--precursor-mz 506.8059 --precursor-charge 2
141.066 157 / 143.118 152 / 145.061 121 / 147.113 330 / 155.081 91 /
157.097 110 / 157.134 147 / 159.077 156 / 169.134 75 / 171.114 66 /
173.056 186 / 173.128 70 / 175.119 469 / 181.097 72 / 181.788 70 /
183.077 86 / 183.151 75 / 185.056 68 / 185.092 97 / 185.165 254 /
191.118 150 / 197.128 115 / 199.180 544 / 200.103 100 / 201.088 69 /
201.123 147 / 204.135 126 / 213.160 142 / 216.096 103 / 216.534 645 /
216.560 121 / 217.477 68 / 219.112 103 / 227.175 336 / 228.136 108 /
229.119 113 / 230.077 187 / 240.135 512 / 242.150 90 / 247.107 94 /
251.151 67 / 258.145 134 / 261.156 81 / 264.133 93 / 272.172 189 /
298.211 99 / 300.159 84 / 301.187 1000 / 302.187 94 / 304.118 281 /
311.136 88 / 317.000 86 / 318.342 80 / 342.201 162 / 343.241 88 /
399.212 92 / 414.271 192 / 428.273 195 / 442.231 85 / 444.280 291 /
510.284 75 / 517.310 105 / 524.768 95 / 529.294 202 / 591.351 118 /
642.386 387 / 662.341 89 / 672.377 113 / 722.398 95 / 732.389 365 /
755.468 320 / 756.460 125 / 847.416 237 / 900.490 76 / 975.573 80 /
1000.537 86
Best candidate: GTVLLDLPGK, 0.99
Chemical formula: C46H81N11O14; Precursor error: +0.8 ppm; Bonds covered: 8 of 9; Order not fixed by the main ion series: G1-T2
Annotated peaks:
147.113	y1 +K
204.135	y2 +G
301.187	y3 +P
414.271	y4 +L
529.294	y5 +D
642.386	y6 +L
755.468	y7 +L
159.077	b2 +GT
258.145	b3 +V
141.066	b2-H2O
240.135	b3-H2O
342.201	int(LLD)

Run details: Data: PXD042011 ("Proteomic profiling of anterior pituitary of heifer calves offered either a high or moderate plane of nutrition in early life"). Sample: Bos taurus. Sample details: material: anterior pituitary; time: 21 weeks of age. Cleavage enzyme: trypsin. Acquired on Q Exactive HF with HCD.